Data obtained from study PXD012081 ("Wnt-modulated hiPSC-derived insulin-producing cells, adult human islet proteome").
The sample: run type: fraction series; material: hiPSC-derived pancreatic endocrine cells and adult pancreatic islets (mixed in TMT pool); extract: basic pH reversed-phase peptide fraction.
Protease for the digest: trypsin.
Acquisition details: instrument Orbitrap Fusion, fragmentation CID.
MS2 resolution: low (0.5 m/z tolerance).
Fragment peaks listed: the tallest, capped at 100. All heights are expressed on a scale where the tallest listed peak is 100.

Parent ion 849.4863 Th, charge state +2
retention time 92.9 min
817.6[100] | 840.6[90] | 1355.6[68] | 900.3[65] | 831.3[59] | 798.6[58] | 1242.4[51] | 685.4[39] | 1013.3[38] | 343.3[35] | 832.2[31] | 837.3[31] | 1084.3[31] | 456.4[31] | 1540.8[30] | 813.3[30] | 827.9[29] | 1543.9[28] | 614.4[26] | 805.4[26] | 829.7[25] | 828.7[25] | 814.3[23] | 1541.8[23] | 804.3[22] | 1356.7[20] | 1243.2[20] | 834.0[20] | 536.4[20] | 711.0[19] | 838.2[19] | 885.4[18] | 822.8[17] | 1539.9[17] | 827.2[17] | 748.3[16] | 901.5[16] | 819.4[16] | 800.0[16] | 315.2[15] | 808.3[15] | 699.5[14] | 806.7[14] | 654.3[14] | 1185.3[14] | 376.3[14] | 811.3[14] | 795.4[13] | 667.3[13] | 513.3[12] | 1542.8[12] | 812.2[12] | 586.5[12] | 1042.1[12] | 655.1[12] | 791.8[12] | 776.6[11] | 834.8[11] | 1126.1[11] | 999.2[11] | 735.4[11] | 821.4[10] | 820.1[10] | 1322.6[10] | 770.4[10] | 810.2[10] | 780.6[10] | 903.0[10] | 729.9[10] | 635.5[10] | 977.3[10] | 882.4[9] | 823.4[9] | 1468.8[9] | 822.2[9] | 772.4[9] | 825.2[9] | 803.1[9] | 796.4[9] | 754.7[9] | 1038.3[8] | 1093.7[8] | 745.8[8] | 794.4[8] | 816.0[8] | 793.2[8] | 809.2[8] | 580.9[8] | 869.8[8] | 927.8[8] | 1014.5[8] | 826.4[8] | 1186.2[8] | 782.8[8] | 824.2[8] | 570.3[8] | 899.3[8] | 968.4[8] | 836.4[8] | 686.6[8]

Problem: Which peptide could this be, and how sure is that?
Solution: {"(+229.16)-ILGTAISNYC(+57.02)K(+229.16)": 0.99}

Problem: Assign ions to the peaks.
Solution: y1 = 376.3, y2 = 536.4, y3 = 699.5, y4 = 813.3, y5 = 900.3, y6 = 1013.3, y7 = 1084.3, y9 = 1242.4, y10 = 1355.6, b1 = 343.3, b2 = 456.4, b3 = 513.3, b4 = 614.4, b5 = 685.4, b6 = 798.6, b7 = 885.4, b10 = 1322.6, b5-18 = 667.3, a1 = 315.2, parent-18^2 = 840.6, y5 iso1 = 901.5, y6 iso1 = 1014.5, y9 iso1 = 1243.2, y10 iso1 = 1356.7

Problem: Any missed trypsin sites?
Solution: No.

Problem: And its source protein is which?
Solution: Sacsin (SACS, Q9NZJ4), residues 351 to 361.

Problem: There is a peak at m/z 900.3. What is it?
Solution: m/z: 900.3 | Ion: y5 | Description: the last 5 residues (SNYCK), charge 1+